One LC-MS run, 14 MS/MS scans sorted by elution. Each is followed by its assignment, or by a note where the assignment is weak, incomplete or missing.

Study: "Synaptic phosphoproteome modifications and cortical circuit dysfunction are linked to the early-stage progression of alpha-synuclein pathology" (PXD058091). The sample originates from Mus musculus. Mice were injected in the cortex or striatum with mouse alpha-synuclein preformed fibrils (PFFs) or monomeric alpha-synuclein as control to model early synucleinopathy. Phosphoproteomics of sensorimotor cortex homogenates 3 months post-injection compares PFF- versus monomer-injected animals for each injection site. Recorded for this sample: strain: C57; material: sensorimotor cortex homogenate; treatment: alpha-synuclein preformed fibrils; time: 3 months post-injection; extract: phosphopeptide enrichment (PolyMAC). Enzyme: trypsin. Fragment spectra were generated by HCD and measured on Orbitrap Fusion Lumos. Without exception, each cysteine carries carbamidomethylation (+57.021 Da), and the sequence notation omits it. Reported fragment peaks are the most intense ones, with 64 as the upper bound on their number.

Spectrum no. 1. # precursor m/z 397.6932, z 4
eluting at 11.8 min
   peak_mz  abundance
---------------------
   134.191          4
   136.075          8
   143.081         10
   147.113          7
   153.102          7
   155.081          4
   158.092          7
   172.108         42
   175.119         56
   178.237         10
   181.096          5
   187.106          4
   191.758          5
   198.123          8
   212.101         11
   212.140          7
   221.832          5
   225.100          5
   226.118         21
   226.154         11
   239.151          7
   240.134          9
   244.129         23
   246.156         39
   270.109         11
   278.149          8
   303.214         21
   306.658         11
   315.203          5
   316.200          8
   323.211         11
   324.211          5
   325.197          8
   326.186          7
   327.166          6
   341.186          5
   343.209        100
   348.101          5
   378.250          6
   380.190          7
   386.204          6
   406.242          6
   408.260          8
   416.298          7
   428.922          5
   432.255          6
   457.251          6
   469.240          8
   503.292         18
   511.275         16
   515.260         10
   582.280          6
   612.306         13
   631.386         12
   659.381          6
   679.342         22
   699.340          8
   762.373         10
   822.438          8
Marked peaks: no ion series assigned
Best match: not identified

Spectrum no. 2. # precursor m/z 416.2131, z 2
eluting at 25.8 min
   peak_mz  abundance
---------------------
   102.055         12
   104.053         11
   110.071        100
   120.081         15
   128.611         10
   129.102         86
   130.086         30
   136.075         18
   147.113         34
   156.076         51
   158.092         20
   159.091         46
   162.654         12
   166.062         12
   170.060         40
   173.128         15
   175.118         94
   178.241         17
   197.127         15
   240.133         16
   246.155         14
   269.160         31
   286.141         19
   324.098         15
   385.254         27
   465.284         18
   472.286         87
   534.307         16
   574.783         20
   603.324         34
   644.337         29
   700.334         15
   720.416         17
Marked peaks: no ion series assigned
Best match: no peptide assigned

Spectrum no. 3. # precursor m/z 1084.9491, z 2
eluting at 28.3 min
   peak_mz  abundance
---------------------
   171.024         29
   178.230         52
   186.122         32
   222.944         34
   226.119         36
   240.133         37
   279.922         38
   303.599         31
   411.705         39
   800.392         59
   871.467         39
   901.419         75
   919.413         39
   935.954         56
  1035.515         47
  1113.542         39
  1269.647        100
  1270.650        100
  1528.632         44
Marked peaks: no ion series assigned
Best match: not identified

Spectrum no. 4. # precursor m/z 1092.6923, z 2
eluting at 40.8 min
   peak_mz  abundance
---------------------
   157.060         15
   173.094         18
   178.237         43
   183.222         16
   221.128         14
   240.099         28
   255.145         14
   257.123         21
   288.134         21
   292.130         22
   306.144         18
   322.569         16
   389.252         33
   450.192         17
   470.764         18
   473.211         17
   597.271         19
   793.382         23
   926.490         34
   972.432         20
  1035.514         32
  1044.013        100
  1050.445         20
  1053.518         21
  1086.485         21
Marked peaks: no ion series assigned
Best match: unknown

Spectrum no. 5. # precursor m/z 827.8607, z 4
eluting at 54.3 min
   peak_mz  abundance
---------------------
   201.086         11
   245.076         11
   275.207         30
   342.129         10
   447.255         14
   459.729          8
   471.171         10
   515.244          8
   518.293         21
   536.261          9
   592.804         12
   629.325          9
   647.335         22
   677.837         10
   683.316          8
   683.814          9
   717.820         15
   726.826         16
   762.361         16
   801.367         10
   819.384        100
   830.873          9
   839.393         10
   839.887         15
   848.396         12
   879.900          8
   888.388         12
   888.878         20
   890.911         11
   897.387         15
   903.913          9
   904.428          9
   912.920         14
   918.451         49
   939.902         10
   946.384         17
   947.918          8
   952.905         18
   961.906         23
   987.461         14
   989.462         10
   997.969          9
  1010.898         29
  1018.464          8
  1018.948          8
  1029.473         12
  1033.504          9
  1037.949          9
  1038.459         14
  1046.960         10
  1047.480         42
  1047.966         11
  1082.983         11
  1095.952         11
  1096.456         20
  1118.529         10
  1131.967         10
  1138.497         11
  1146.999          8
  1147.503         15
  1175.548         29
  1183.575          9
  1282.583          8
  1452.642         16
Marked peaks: no ion series assigned
Best match: no reliable match

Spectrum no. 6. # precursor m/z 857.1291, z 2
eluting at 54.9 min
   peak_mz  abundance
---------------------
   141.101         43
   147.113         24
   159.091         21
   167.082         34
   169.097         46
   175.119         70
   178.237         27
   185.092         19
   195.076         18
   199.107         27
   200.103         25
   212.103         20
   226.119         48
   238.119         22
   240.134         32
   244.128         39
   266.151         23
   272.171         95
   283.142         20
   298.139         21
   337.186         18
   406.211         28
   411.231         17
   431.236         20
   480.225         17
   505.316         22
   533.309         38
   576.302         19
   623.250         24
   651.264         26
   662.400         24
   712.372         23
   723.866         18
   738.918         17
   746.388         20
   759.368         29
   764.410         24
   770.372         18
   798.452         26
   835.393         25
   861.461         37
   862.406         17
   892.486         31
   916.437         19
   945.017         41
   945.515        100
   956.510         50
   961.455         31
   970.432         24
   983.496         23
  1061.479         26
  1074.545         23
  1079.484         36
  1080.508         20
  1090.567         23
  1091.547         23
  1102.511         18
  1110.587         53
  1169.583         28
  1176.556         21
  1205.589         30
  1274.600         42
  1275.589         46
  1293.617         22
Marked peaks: no ion series assigned
Best match: unidentified

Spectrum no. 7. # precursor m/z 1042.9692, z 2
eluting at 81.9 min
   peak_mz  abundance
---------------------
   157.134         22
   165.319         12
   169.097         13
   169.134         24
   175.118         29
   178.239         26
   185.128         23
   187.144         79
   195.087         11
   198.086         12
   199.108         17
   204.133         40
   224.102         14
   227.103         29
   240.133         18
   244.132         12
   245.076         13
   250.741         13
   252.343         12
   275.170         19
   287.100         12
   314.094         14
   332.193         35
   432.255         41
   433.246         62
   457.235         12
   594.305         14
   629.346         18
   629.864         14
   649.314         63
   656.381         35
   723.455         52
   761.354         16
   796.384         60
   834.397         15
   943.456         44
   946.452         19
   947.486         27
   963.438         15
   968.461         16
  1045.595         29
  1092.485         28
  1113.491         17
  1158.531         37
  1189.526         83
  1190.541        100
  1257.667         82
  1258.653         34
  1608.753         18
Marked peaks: no ion series assigned
Best match: no confident match

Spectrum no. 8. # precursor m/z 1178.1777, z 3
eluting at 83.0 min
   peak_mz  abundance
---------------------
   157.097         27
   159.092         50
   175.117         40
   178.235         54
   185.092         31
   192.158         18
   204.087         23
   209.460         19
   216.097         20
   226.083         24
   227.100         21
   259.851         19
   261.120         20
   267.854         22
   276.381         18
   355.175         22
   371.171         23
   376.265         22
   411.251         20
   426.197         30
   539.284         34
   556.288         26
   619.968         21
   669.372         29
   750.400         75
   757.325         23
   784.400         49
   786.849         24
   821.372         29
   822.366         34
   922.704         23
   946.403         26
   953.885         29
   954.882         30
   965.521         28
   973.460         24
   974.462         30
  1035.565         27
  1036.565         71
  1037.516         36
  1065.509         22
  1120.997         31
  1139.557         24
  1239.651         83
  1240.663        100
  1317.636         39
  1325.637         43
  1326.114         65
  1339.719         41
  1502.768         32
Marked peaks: no ion series assigned
Best match: not identified

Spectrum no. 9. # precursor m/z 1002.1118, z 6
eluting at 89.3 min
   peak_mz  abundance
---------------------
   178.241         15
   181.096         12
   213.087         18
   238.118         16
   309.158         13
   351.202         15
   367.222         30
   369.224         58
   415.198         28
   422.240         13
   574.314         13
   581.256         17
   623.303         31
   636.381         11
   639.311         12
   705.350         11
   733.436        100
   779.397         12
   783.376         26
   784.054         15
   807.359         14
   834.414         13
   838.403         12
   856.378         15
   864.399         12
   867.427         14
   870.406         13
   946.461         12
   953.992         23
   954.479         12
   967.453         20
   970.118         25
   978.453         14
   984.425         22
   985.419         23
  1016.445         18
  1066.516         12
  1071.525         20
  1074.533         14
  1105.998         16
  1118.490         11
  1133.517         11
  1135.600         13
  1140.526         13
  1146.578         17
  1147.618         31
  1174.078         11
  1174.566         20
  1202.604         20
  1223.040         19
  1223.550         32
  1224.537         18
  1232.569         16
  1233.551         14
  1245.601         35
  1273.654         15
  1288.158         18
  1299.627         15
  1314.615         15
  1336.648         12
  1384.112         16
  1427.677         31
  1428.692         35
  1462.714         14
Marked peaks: no ion series assigned
Best match: unknown

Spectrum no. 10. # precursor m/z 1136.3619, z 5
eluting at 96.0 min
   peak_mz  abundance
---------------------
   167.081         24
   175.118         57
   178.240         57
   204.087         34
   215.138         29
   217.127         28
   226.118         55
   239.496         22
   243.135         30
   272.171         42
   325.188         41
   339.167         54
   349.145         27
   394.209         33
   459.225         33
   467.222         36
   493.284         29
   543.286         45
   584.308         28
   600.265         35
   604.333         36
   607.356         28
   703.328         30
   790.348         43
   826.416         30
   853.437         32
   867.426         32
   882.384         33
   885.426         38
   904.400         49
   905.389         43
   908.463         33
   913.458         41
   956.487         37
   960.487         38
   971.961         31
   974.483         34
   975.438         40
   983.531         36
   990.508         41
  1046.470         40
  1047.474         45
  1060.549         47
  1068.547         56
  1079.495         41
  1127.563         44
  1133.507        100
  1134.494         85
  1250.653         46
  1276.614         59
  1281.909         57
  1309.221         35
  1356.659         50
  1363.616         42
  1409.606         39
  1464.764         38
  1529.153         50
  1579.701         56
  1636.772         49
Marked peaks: no ion series assigned
Best match: none found

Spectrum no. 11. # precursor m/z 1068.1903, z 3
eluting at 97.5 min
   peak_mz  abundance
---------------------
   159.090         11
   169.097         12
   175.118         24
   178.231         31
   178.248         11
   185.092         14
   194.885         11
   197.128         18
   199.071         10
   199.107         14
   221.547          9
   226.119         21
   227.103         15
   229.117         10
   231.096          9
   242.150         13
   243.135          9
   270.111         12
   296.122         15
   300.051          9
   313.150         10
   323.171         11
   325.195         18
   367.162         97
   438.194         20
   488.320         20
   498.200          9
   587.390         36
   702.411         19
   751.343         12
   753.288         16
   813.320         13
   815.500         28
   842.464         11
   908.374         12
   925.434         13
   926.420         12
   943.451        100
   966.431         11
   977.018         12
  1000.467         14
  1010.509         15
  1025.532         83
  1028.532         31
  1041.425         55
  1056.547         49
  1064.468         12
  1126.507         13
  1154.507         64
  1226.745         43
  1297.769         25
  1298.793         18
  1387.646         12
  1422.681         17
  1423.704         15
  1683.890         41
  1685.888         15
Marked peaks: no ion series assigned
Best match: no peptide assigned

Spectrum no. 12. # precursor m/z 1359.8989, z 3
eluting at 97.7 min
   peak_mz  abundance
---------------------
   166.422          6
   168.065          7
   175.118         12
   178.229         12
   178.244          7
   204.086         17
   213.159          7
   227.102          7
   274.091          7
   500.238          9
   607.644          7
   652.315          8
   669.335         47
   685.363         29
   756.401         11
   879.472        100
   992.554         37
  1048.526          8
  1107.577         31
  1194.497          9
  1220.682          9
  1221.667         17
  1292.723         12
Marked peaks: no ion series assigned
Best match: no peptide assigned

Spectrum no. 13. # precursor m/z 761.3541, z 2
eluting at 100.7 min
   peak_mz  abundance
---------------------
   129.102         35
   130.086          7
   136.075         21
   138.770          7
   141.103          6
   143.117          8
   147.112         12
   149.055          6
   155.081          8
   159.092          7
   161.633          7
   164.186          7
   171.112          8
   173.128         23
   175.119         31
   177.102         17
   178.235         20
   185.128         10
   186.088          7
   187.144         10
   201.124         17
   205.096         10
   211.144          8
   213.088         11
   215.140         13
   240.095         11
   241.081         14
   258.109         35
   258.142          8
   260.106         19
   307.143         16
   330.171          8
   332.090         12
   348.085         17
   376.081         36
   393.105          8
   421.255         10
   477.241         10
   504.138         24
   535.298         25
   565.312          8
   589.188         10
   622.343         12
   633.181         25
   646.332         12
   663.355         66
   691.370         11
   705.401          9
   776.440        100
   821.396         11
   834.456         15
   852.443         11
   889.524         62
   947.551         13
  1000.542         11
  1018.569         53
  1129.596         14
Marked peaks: no ion series assigned
Best match: unknown

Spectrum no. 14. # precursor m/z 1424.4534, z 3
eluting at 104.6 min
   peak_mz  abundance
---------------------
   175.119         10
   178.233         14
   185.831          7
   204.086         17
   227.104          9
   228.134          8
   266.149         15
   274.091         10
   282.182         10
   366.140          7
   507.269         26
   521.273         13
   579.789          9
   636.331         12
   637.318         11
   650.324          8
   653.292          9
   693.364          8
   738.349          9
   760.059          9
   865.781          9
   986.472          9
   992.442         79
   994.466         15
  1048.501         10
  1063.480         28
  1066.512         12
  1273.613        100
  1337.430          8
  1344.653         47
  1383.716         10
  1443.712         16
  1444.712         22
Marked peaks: no ion series assigned
Best match: no peptide assigned